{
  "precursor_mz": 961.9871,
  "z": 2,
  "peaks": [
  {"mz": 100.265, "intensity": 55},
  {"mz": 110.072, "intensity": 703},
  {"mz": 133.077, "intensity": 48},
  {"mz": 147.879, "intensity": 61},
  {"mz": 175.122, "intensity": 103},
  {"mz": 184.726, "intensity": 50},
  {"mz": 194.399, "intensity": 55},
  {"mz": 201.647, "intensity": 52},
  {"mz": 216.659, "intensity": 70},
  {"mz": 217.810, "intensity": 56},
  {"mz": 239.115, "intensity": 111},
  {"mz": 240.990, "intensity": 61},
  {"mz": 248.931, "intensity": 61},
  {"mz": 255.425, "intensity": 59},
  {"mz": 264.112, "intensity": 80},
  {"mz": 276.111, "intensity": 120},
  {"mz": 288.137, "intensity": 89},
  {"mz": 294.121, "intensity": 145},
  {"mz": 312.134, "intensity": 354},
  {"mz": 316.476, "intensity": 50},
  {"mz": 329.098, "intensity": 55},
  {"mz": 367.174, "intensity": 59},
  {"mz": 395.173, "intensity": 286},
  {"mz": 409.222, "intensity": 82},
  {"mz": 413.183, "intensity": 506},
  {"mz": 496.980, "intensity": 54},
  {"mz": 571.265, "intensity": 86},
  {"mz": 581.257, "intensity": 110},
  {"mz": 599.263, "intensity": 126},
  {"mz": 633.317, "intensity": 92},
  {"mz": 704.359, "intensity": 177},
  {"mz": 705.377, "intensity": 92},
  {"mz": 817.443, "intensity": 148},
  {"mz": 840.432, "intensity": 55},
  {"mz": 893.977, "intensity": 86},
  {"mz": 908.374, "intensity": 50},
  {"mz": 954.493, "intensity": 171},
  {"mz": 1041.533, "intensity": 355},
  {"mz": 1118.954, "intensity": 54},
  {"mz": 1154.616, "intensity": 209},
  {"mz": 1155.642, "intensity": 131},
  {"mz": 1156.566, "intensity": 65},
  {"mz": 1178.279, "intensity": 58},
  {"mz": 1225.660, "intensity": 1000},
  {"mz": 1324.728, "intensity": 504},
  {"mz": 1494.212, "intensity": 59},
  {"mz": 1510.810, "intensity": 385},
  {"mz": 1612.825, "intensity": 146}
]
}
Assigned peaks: 110.072 (imm(H)), 175.122 (y1), 239.115 (int(HT)), 288.137 (int(TW)), 294.121 (b3-18), 312.134 (b3), 395.173 (b4-18), 409.222 (int(ALSH)), 413.183 (b4), 571.265 (a5), 581.257 (b5-18), 599.263 (b5), 633.317 (y5), 704.359 (y6), 817.443 (y7), 954.493 (y8), 1041.533 (y9), 1154.616 (y10), 1225.660 (y11), 1324.728 (y12), 1510.810 (y13)
Putative peptide: SSHTWVALSHIAGLC[Propionamide]NR [99%]
Molecular formula: C83H131N27O24S
Calculated monoisotopic mass: 1921.9581 Da
Precursor error: +0.8 ppm
From protein: Sodium/potassium-transporting ATPase subunit alpha-3 (Atp1a3, Q6PIC6)
Measured neutral mass: 1921.960 Da
Stretches of unproven order: S1-H3, G13-N16

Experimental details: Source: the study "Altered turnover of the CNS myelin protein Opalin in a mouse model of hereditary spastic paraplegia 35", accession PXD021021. The material is from Mus musculus. Myelin purified from brain by sucrose gradient; acetone precipitation, DTT reduction, acrylamide alkylation, trypsin digestion, TMTsixplex labelling, OFFGEL fractionation (12 fractions), StageTip desalting; Easy-nLC C18 60 min gradient, Orbitrap Velos HCD top10. Sample conditions: material: brain myelin; mixed conditions: wild type and FA2H knockout at 6, 13 and 17 months. Protease used: trypsin. Acquired on LTQ Orbitrap Velos. Where isotope peaks gave a fragment's charge, it was converted to its singly charged m/z.